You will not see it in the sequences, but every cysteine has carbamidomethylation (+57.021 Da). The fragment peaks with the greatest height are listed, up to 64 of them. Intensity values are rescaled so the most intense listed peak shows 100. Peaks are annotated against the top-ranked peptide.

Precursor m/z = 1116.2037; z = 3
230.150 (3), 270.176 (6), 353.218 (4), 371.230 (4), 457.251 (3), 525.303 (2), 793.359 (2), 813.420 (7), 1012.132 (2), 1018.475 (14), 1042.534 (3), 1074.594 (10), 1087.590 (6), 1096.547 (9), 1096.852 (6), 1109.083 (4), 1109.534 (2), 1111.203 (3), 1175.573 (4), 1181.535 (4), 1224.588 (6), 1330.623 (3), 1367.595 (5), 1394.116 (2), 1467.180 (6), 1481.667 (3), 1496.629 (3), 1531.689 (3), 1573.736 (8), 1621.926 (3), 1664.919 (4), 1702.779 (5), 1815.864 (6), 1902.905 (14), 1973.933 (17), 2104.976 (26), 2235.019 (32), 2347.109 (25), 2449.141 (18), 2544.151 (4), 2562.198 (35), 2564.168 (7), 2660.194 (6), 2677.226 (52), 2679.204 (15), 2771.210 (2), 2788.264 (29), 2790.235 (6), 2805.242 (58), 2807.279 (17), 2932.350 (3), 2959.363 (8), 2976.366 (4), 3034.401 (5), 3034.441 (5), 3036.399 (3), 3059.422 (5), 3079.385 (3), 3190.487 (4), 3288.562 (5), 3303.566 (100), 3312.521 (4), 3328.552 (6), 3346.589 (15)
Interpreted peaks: y4 at 457.251; y7 +LNE at 813.420; y13 at 1573.736; y14 +E at 1702.779; y15 +L at 1815.864; y16 +S at 1902.905; y17 +A at 1973.933; y18 +M at 2104.976; y20 +IE at 2347.109; y21^2+ +T at 1224.588; y22 +N at 2562.198; y23 +D at 2677.226; y24 +Q at 2805.242; y25 +K(carb) at 2976.366; b4 at 371.230; y22-H2O at 2544.151; y23-NH3 at 2660.194; y24-NH3 at 2788.264; y24-H2O^2+ at 1394.116; y25-NH3 at 2959.363; y26-H2O at 3059.422; b4-H2O at 353.218; b5-NH3 at 525.303; b10-NH3 at 1096.547; precursor at 3346.589
First choice: IGVTK(carb)QDNTIEMASLESCIREDLNENAPR
Confidence in the match: 0.90
Mods: carbamylation on K5 | Formula: C136H228N42O52S2 | Bond coverage: 14 of 28

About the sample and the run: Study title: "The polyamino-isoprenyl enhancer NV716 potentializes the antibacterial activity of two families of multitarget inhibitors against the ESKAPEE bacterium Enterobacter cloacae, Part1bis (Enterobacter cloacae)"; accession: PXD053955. Sample source (organism): Enterobacter cloacae. Sample details: strain: ATCC 23355; material: cell lysate; extract: streptavidin enrichment of click-labelled proteins. Protease: trypsin. The instrument used was Q Exactive Plus. Fragments with a clear isotope pattern were recalculated as singly charged ions.